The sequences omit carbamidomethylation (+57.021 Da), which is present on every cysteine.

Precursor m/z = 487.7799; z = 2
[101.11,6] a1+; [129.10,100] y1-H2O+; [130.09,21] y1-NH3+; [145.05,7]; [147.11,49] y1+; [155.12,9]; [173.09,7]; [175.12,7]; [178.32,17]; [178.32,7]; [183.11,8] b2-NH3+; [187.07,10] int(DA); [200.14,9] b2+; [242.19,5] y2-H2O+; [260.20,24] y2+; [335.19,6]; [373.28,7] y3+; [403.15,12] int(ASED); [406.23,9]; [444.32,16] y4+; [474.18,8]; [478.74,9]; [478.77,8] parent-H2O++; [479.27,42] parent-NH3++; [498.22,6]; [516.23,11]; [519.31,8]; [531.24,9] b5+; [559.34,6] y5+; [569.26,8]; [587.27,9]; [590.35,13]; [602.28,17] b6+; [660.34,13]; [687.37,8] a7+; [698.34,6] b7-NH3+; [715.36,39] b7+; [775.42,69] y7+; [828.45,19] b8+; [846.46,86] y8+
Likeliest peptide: KASEDALLK (0.99)
Modifications: none; Chemical formula: C42H75N11O15; Monoisotopic mass: 973.5444 Da; Precursor mass error: +0.9 ppm; Share of listed intensity explained: 79%; Backbone bonds with an ion: 7 of 8; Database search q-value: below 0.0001; Observed mass: 973.545 Da; Order not shown by the fragments: S3-E4
Likely also present: EAGEALATSK, 2+, precursor 488.75. Ions: 335.19 = y3+; 406.23 = y4+; 519.31 = y5+; 590.35 = y6+

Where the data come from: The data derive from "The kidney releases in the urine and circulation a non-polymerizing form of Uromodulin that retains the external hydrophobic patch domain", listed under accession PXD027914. Sample conditions: organism: Homo sapiens; method: Orbitrap Fusion Lumos, trypsin digest, EThcD. The proteins had been digested by trypsin. Method used for fragmentation: HCD.